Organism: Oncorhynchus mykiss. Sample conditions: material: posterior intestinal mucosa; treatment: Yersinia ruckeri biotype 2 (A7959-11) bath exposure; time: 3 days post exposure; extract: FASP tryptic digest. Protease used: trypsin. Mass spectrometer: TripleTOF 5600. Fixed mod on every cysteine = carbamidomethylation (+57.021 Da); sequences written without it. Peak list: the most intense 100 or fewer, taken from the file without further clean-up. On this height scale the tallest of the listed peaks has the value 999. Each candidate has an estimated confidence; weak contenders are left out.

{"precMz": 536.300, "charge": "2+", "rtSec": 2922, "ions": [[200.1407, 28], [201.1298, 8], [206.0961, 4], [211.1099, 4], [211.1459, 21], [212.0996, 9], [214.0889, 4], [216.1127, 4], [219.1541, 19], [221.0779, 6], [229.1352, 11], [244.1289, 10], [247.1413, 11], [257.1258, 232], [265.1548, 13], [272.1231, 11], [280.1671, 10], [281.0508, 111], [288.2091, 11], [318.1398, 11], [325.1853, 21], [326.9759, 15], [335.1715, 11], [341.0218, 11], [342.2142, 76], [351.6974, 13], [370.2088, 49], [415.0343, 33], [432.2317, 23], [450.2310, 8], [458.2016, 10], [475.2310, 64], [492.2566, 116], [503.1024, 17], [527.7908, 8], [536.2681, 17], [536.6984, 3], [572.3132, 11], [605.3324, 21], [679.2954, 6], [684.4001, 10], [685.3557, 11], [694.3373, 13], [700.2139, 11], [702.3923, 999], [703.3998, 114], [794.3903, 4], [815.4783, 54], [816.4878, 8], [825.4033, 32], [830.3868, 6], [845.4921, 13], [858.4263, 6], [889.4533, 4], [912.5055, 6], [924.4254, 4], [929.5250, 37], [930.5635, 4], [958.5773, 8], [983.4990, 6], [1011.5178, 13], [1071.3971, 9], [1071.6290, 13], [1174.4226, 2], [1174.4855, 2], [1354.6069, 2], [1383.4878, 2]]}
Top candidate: AANLPLPGYR
Chance of being right: 0.99
Molecular formula: C49H78N14O13; Matched intensity: 75%; Order taken from the database: P7-R10
Peaks accounted for:
211.1459: internal LP
257.1258: b3
325.1853: internal NLP
342.2142: a4
351.6974: y6^2
370.2088: b4
450.2310: b5-NH3
475.2310: y4-NH3
492.2566: y4
527.7908: prec-NH3^2
605.3324: y5
685.3557: y6-NH3
702.3923: y6
703.3998: y6 isotope
815.4783: y7
816.4878: y7 isotope
912.5055: y8-NH3
929.5250: y8